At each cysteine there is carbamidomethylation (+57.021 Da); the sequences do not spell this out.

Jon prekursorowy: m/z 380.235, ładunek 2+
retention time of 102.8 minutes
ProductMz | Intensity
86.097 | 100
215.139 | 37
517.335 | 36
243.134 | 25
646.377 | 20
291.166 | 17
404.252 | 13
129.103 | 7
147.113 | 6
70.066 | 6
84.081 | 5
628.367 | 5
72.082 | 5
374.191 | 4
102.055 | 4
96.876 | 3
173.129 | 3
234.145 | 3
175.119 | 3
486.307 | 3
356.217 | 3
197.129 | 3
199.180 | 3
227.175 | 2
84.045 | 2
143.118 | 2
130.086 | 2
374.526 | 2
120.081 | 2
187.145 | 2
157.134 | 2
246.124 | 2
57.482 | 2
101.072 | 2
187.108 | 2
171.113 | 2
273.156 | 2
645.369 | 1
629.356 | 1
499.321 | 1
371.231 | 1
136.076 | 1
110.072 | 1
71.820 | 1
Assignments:
147.113  y_1 +K
234.145  y_2 +S
291.166  y_3 +G
404.252  y_4 +L
517.335  y_5 +L
646.377  y_6 +E
243.134  b_2 +LE
356.217  b_3 +L
129.103  y_1-H2O
130.086  y_1-NH3
273.156  y_3-H2O
499.321  y_5-H2O
628.367  y_6-H2O
629.356  y_6-NH3
215.139  a_2
371.231  p-H2O(2+)
143.118  internal-LG-CO
171.113  internal-LG
199.180  internal-LL-CO
227.175  internal-LL
84.045  immonium E-H2O
84.081  immonium K-NH3
86.097  immonium L/I
102.055  immonium E
Best match: LELLGSK (0.99)
Elemental formula: C34H62N8O11
Share of listed intensity explained: 86%
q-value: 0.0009
Residues the ladder does not order: none

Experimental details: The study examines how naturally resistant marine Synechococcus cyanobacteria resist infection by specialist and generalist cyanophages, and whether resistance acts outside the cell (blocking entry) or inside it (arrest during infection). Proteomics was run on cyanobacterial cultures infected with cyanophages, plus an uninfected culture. Experimental condition: organism: Synechococcus; treatment: cyanophage infection. The digest was prepared with trypsin. Spectra from Q Exactive, fragmentation method HCD.